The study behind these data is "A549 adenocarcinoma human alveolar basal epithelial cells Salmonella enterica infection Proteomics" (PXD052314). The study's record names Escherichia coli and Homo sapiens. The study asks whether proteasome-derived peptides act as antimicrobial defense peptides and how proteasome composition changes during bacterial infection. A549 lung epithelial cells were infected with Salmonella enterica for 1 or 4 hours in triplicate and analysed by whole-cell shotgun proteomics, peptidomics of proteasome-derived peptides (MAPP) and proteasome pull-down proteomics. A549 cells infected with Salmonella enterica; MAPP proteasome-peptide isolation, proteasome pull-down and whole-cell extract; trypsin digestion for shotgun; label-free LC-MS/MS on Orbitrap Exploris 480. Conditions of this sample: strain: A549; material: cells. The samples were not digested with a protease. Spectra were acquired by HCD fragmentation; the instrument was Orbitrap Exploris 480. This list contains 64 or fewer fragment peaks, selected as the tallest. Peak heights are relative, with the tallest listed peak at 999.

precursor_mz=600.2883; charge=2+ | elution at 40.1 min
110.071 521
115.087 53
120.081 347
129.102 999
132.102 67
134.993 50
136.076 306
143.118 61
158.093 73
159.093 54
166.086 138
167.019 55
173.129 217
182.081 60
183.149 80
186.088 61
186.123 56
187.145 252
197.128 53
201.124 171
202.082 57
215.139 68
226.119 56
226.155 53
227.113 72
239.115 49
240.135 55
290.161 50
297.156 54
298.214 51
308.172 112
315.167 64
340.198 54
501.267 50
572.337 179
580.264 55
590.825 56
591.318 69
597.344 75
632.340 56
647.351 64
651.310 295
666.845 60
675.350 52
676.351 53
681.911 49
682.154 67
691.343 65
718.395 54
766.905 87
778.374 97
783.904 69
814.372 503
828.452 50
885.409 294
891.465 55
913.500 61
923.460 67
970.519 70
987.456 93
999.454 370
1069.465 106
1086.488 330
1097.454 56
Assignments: 120.081 is F immonium, 136.076 is Y immonium, 158.093 is int(NA-28), 166.086 is y1, 173.129 is a2, 186.088 is int(NA), 201.124 is b2, 202.082 is int(SN), 297.156 is b3-18, 315.167 is b3, 651.310 is y5, 814.372 is y6, 885.409 is y7, 999.454 is y8, 1069.465 is y9-17, 1086.488 is y9
Call: LSNAYAREEF
Assignment confidence: confident
Precursor error: +0.2 ppm; Intensity explained: 42%; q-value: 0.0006; Protein match: Chloride intracellular channel protein 1 (CLIC1, O00299); Neutral mass: 1198.562 Da; Residues the ladder does not order: A6-E9